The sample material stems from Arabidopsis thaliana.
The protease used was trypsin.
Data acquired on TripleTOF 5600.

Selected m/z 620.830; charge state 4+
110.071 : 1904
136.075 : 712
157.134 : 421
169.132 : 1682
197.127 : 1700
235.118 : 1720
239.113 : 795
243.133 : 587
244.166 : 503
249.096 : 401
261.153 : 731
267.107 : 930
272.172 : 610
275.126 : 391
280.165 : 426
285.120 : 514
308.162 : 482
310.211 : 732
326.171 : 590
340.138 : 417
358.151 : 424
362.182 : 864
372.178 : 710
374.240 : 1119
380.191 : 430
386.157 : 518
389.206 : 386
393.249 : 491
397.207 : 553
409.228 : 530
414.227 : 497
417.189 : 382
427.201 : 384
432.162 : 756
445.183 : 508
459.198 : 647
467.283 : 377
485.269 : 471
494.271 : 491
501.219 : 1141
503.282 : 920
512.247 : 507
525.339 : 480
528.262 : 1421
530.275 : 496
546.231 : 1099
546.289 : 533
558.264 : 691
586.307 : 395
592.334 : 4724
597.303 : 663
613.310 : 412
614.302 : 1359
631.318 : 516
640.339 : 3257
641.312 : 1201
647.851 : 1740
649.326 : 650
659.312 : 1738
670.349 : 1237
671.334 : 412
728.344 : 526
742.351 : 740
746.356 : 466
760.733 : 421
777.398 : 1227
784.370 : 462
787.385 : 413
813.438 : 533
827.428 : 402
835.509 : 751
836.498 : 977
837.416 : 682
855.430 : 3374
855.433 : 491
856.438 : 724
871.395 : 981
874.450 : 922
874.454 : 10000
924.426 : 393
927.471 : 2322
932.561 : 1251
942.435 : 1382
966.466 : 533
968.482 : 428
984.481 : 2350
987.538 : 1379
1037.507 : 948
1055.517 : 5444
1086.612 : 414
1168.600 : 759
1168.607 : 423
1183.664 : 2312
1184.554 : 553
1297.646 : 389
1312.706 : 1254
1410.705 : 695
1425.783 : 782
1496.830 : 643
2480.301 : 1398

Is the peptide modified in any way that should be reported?
No, there is none to report.

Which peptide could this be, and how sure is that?
LSGYHTPVEAIEPVIPHHELGGK - 0.99

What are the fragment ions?
| m/z | ion |
|---|---|
| 110.071 | Imm-H |
| 136.075 | Imm-Y |
| 169.132 | internal-PV-CO |
| 197.127 | internal-PV |
| 235.118 | internal-PH |
| 239.113 | internal-HT |
| 243.133 | internal-IE |
| 261.153 | y3 |
| 267.107 | internal-HE |
| 275.126 | internal-HH |
| 308.162 | internal-PVE-H2O |
| 310.211 | internal-PVI |
| 326.171 | internal-PVE |
| 358.151 | internal-GYH |
| 362.182 | internal-HEL-H2O |
| 372.178 | internal-PHH |
| 374.240 | y4 |
| 380.191 | internal-HEL |
| 389.206 | y7(2+) |
| 397.207 | internal-PVEA |
| 445.183 | internal-SGYH |
| 459.198 | internal-GYHT |
| 485.269 | y5-H2O |
| 494.271 | y9(2+) |
| 501.219 | internal-PHHE |
| 503.282 | y5 |
| 528.262 | b10(2+) |
| 530.275 | a5 |
| 558.264 | b5 |
| 592.334 | y11(2+) |
| 614.302 | internal-PHHEL |
| 631.318 | a6 |
| 640.339 | y6 |
| 641.312 | b6-H2O |
| 647.851 | y12-H2O(2+) |
| 649.326 | b12(2+) |
| 659.312 | b6 |
| 760.733 | y21(3+) |
| 777.398 | y7 |
| 813.438 | y15(2+) |
| 837.416 | b8-H2O |
| 855.433 | b8 |
| 856.438 | y8-H2O |
| 874.454 | y8 |
| 966.466 | b9-H2O |
| 984.481 | b9 |
| 987.538 | y9 |
| 1037.507 | b10-H2O |
| 1055.517 | b10 |
| 1086.612 | y10 |
| 1168.600 | b11 |
| 1183.664 | y11 |
| 1297.646 | b12 |
| 1312.706 | y12 |
| 1425.783 | y13 |
| 1496.830 | y14 |
| 2480.301 | p |

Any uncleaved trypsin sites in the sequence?
There are none.

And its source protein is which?
Enhancer of mRNA-decapping protein 4 (VCS, Q9LTT8), residues 667 to 689; number of other genes with the same peptide: 3.

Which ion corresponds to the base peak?
m/z 874.454 corresponds to y8, i.e. the last 8 residues (PHHELGGK), charge 1+.

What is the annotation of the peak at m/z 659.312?
The peak at m/z 659.312 is the ion b6, which here means the first 6 residues (LSGYHT), charge 1+.